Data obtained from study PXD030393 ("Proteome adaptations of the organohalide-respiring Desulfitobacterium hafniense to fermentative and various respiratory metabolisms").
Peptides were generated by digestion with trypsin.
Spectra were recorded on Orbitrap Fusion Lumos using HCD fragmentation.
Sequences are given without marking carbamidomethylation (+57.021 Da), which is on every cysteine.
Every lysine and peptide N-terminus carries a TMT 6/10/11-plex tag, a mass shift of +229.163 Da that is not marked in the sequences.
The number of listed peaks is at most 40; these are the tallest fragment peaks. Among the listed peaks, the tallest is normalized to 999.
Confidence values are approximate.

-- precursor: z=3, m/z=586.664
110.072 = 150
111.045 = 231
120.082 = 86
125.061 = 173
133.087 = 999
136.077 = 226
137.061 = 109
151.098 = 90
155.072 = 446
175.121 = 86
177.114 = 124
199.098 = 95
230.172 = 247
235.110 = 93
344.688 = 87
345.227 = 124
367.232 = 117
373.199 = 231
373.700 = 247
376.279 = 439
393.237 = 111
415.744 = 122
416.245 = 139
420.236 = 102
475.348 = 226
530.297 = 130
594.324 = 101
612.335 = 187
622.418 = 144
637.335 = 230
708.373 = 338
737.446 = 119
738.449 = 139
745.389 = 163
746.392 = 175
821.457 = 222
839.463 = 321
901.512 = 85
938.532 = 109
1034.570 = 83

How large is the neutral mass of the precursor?
A neutral mass of 1756.970 Da follows from (m/z − 1.00728) × 3.

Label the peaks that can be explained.
376.279: y_1; 475.348: y_2; 622.418: y_3; 737.446: y_4; 393.237: b_1; 530.297: b_2; 344.688: b_4^2; 745.389: b_5; 373.199: b_5^2; 110.072: imm. H; 120.082: imm. F; 136.077: imm. Y; 230.172: intact tag

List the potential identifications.
YHTGGIYDFVK (secure)

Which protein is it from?
DNA gyrase subunit B (gyrB, B8FXX0), residues 228 to 238.

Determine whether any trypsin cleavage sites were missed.
No missed sites.